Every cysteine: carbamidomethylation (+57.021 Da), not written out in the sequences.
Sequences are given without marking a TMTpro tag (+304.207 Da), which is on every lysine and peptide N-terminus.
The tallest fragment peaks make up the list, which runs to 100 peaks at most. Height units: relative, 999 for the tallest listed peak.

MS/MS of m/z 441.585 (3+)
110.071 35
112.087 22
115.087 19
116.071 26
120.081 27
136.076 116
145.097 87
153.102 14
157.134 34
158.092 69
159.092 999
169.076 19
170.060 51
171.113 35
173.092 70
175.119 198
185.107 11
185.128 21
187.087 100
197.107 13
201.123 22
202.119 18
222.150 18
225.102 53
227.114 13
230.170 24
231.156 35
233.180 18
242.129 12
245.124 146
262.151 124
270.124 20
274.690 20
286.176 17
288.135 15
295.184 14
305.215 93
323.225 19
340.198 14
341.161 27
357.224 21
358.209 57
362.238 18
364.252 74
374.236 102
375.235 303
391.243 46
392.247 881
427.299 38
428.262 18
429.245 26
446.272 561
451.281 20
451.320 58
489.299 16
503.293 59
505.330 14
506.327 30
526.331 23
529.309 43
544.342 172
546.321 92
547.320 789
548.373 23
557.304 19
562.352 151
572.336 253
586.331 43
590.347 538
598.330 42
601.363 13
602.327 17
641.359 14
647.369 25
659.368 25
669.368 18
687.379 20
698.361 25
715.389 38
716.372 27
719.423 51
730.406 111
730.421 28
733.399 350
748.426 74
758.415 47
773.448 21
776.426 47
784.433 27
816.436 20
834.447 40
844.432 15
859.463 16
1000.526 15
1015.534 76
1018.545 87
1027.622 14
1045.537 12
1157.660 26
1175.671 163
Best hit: SPTWTALSR 99%
PTMs: only the fixed ones
Calculated monoisotopic mass: 1321.7315 Da
Intensity explained: 72%
Bonds covered: 8 of 8
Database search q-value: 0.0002
From protein: Sodium/potassium-transporting ATPase subunit alpha-2 (Atp1a2, P06686)
Observed mass: 1321.733 Da
Peak labels: immonium W (159.092) | b(1) (392.247) | y(5) (547.320) | y(4) (446.272) | b(3) (590.347) | y(6) (733.399) | y(3) (375.235) | b(3)-18 (572.336) | y(1) (175.119) | a(3) (562.352) | y(2)-17 (245.124) | y(2) (262.151) | whole tag (305.215) | internal-TA-28 (145.097) | a(1) (364.252) | internal-TA (173.092) | y(1)-17 (158.092) | y(3)-17 (358.209) | b(4)-18 (758.415) | b(4) (776.426) | y(5)-18 (529.309) | y(7) (834.447) | y(6)-18 (715.389) | internal-AL-28 (157.134) | y(6)-17 (716.372) | y(4)-17 (429.245) | internal-LS (201.123) | immonium R-17 (112.087) | internal-AL (185.128) | y(3)-18 (357.224) | internal-TW-18 (270.124) | y(7)-18 (816.436) | y(4)-18 (428.262) | internal-TAL (286.176) | b(5)-18 (859.463) | b(2) (489.299) | internal-TW (288.135)

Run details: Sample: Rattus norvegicus. Experimental condition: material: hippocampus; time: aged (70 weeks old at start); tmt mix: ethanol gavage and water gavage rats; fraction: 9. Protease used: trypsin. Measured on Q Exactive HF.